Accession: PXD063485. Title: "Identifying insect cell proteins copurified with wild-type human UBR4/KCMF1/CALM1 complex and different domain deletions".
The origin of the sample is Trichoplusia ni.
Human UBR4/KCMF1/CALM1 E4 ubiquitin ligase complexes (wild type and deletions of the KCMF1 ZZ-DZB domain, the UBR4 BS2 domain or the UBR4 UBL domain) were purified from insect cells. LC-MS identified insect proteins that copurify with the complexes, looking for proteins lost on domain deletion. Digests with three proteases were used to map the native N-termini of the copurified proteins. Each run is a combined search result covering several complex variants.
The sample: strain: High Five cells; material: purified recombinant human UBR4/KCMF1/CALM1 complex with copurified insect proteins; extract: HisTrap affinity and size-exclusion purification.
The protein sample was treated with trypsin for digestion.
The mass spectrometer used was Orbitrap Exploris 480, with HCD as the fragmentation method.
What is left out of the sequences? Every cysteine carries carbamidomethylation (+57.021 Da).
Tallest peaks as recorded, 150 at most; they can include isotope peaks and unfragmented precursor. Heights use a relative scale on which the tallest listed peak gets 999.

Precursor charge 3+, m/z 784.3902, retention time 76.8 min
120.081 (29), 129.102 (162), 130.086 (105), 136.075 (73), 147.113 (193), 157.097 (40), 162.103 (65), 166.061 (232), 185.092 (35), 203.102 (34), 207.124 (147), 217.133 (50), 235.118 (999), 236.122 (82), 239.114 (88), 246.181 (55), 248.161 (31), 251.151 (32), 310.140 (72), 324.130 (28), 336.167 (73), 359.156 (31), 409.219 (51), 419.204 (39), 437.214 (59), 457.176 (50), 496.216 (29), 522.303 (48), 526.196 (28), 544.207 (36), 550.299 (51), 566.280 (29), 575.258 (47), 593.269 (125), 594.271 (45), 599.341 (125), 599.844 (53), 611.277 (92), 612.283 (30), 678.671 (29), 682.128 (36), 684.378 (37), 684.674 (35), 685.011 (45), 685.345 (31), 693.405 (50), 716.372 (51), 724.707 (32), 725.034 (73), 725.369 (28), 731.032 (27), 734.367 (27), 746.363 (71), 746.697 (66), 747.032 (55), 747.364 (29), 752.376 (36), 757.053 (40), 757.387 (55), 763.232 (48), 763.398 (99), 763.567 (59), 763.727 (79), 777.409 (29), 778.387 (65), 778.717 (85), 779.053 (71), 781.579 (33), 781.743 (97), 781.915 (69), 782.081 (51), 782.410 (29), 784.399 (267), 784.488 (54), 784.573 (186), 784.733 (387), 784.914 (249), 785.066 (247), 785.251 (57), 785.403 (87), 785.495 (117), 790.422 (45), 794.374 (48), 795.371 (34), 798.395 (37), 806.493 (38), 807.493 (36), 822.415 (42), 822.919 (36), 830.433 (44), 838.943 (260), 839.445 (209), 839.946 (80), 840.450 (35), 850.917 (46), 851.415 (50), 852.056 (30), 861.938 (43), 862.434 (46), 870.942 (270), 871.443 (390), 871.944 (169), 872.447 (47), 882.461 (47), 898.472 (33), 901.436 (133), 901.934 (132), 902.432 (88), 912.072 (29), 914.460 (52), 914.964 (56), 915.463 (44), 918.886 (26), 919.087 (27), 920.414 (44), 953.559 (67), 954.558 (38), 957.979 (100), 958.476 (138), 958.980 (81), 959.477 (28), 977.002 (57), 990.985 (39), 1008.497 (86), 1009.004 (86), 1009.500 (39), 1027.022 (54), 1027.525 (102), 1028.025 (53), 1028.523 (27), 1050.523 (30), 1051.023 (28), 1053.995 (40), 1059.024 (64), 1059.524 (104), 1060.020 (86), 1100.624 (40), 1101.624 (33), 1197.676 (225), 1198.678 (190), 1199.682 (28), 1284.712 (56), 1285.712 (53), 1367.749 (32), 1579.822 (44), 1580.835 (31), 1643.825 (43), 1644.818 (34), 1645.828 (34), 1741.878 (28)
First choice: PHTTSSPPDM[Oxidation]SPFFLRQYVK
Certainty: strong
Modified residues: oxidation on M10 | Molecular formula: C107H159N27O31S | Matched intensity: 61% | Backbone bonds with an ion: 15 of 19 | Neutral mass: 2350.149 Da
Peaks accounted for:
235.118 → b2
871.443 → y14^2 13C
870.942 → y14^2
838.943 → y14-CH4SO^2
1197.676 → y9
839.445 → y14-CH4SO^2 13C
147.113 → y1
1198.678 → y9 13C
871.944 → y14^2 13C2
129.102 → y1-H2O
207.124 → a2
958.476 → y16^2 13C
593.269 → b6-H2O
599.341 → y9^2
130.086 → y1-NH3
1059.524 → y18^2 13C
1027.525 → y18-CH4SO^2 13C
957.979 → y16^2
611.277 → b6
239.114 → HT internal
1009.004 → y17^2 13C
1060.020 → y18^2 13C2
1008.497 → y17^2
778.717 → precursor-H2O^3 13C
236.122 → b2 13C
958.980 → y16^2 13C2
839.946 → y14-CH4SO^2 13C2
336.167 → b3
136.075 → imm Y
310.140 → PPD internal
779.053 → precursor-H2O^3 13C2
953.559 → y7
778.387 → precursor-H2O^3
1059.024 → y18^2
437.214 → b4
914.964 → y15^2 13C
1284.712 → y10
246.181 → y2
1027.022 → y18-CH4SO^2
1028.025 → y18-CH4SO^2 13C2
599.844 → y9^2 13C
1285.712 → y10 13C
914.460 → y15^2
716.372 → y11^2
409.219 → a4
457.176 → PPDM[Oxidation] internal
693.405 → y5
872.447 → y14^2 13C3
882.461 → y15-CH4SO^2
862.434 → y14-H2O^2 13C
790.422 → y13-CH4SO^2
594.271 → b6-H2O 13C
920.414 → b9
915.463 → y15^2 13C2
1579.822 → y13-CH4SO
1643.825 → y13
861.938 → y14-H2O^2
822.415 → y13^2
1100.624 → y8
157.097 → SP-CO internal
1009.500 → y17^2 13C2
419.204 → b4-H2O
806.493 → y6
954.558 → y7 13C
684.378 → y11-CH4SO^2
544.207 → PPDM[Oxidation]S internal
807.493 → y6 13C
822.919 → y13^2 13C
185.092 → SP internal
840.450 → y14-CH4SO^2 13C3
203.102 → TT internal
1645.828 → y13 13C2
1644.818 → y13 13C
1101.624 → y8 13C
1367.749 → y11-CH4SO
1580.835 → y13-CH4SO 13C
612.283 → b6 13C
120.081 → imm F
1199.682 → y9 13C2
959.477 → y16^2 13C3
1028.523 → y18-CH4SO^2 13C3